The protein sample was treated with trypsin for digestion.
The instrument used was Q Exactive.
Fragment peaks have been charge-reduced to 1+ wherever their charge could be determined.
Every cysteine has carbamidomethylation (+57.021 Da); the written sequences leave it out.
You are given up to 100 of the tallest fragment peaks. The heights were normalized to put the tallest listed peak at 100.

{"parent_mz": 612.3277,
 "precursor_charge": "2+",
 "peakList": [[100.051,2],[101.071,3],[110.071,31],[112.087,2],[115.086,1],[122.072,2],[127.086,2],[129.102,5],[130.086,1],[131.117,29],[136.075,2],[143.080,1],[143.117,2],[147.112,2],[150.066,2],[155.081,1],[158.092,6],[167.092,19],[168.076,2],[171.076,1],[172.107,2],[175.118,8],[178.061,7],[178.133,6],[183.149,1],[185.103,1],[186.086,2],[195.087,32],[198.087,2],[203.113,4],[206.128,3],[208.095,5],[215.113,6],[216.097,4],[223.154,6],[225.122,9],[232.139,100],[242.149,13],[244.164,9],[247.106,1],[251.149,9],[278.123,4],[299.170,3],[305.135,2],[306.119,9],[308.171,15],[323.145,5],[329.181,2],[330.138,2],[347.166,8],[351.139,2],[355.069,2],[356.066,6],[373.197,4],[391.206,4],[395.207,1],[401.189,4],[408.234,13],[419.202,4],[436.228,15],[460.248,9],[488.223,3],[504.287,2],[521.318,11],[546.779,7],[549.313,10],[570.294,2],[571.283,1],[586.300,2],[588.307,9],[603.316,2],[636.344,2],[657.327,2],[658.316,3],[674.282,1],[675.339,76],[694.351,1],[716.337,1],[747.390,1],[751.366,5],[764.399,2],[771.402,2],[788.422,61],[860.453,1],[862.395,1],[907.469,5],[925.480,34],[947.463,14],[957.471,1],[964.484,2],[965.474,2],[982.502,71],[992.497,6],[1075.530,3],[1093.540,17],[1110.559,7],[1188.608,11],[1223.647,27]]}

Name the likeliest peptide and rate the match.
LQGHLSQIDGR
Reliability: almost certain

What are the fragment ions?
101.071,Imm-Q
110.071,Imm-H
112.087,Imm-R-NH3
158.092,y1-NH3
167.092,internal GH-CO
175.118,y1
186.086,internal QG
195.087,internal GH
198.087,internal SQ-H2O
215.113,y2-NH3
216.097,internal SQ
223.154,internal HL-CO
225.122,b2-NH3
232.139,y2
242.149,b2
251.149,internal HL
299.170,b3
308.171,internal GHL
323.145,internal QGH
329.181,internal LSQ
330.138,y3-NH3
347.166,y3
408.234,a4
419.202,b4-NH3
436.228,b4
460.248,y4
521.318,a5
546.779,y10-H2O++
549.313,b5
570.294,y5-H2O
571.283,y5-NH3
588.307,y5
603.316,p-H2O++
636.344,b6
657.327,y6-H2O
658.316,y6-NH3
675.339,y6
764.399,b7
771.402,y7-NH3
788.422,y7
860.453,b8-NH3
907.469,y8-H2O
925.480,y8
964.484,y9-H2O
965.474,y9-NH3
982.502,y9
1093.540,y10-NH3
1110.559,y10
1223.647,p

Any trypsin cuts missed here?
There are none.

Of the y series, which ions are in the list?
y1, y2, y3, y4, y5, y6, y7, y8, y9 and y10.

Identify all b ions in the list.
b2, b3, b4, b5, b6 and b7.

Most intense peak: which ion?
m/z: 232.139 | Ion: y2 | Description: the last 2 residues (GR), charge 1+